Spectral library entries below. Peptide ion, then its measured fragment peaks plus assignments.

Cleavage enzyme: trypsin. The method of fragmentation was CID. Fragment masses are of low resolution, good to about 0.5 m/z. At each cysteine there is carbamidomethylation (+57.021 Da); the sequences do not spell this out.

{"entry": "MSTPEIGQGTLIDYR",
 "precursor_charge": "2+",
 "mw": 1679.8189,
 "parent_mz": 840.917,
 "mz": [310.2, 338.3, 339.3, 340.3, 453.3, 492.2, 493.3, 510.2, 546.3, 566.3, 568.4, 614.3, 623.3, 624.3, 641.3, 659.4, 672.6, 679.5, 680.5, 681.6, 683.4, 698.4, 705.5, 713.8, 714.6, 837.6, 909.5, 936.8, 937.6, 947.6, 948.5, 955.7, 965.6, 966.6, 967.9, 974.6, 1004.6, 1006.5, 1010.6, 1022.6, 1023.6, 1024.6, 1025.6, 1076.4, 1094.6, 1097.6, 1107.5, 1108.9, 1115.7, 1125.7, 1135.7, 1136.7, 1192.6, 1209.6, 1210.6, 1211.7, 1228.6, 1229.6, 1264.7, 1265.7, 1343.7, 1344.7, 1361.7, 1362.9],
 "I": [4, 25, 3, 3, 10, 2, 2, 3, 2, 5, 2, 1, 8, 2, 5, 2, 9, 6, 4, 100, 2, 2, 2, 3, 5, 2, 3, 2, 2, 2, 2, 2, 15, 6, 2, 1, 2, 2, 2, 56, 14, 9, 2, 2, 2, 2, 5, 4, 3, 3, 24, 6, 2, 2, 4, 2, 4, 2, 2, 2, 7, 4, 10, 5],
 "ann": ["", "y2", "", "", "y3", "", "", "", "b5", "y4", "", "", "", "", "b6-H2O", "b6", "y12-H2O(2+)", "y5", "", "y12(2+)", "", "", "", "", "", "y7", "", "", "", "", "", "", "y8", "y8 isotope", "", "", "", "", "", "y9", "y9 isotope", "", "", "", "", "b11-H2O", "", "", "b11", "", "y10", "y10 isotope", "", "", "b12-H2O", "", "b12", "b12 isotope", "y11", "y11 isotope", "", "", "y12", "y12 isotope"]}
Match confidence: near certain, 99%